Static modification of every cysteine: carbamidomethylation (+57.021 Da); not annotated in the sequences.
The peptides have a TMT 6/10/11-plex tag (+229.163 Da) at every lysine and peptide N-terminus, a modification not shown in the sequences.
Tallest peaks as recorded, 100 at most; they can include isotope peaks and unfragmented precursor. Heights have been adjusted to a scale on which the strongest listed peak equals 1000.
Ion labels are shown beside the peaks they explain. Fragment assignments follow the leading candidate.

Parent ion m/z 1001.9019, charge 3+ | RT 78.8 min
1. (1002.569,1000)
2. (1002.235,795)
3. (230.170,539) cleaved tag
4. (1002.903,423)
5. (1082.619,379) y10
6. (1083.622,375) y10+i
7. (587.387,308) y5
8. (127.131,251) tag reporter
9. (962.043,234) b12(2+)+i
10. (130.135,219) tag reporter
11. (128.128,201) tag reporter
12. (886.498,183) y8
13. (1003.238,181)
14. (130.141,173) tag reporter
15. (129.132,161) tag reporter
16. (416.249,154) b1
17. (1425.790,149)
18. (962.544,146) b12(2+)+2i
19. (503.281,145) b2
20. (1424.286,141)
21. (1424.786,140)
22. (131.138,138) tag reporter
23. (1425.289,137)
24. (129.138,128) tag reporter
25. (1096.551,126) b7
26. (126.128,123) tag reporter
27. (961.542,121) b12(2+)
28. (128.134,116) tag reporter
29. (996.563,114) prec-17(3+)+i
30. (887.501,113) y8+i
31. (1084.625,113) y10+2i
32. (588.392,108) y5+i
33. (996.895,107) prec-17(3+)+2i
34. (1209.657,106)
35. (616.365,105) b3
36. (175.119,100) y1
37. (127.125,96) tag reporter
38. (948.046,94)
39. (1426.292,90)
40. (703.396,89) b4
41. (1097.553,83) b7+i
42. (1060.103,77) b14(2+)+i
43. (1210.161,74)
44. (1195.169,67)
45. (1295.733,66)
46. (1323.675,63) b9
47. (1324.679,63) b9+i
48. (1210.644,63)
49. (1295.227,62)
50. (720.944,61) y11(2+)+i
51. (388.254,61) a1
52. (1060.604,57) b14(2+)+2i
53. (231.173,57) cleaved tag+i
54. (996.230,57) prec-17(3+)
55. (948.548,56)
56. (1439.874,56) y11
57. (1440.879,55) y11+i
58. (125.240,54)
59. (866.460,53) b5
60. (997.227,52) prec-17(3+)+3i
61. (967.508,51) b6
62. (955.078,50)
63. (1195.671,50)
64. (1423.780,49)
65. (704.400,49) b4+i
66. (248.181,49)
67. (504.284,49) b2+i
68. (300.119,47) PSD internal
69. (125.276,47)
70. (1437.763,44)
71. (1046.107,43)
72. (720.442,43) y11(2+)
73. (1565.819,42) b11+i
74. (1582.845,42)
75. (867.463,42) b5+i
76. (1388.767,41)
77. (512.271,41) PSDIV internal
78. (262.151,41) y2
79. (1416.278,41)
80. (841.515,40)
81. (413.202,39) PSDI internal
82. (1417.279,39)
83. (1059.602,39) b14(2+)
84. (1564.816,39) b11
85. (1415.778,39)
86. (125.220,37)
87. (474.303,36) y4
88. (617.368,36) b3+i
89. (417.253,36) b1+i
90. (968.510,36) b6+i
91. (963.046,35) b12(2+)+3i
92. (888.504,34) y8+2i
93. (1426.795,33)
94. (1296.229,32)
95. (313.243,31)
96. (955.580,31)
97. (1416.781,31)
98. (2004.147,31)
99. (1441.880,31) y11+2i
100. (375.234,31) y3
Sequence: WSISYTELNLQKPVPSDIVISR
Estimated probability: 99%
Formula: C132[13C]8H225N31[15N]2O39
Precursor mass error: -0.3 ppm
Matched intensity: 60%
Cleavages seen: 16 of 21
Species: Gadus morhua
Order not fixed by the main ion series: L8-N9, L10-Q11, P13-V14, P15-D17

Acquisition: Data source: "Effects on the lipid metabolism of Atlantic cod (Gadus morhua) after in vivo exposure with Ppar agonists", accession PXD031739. Species of origin: Gadus morhua. Recorded for this sample: material: liver. Cleavage enzyme: trypsin. Instrument: Q Exactive, HCD.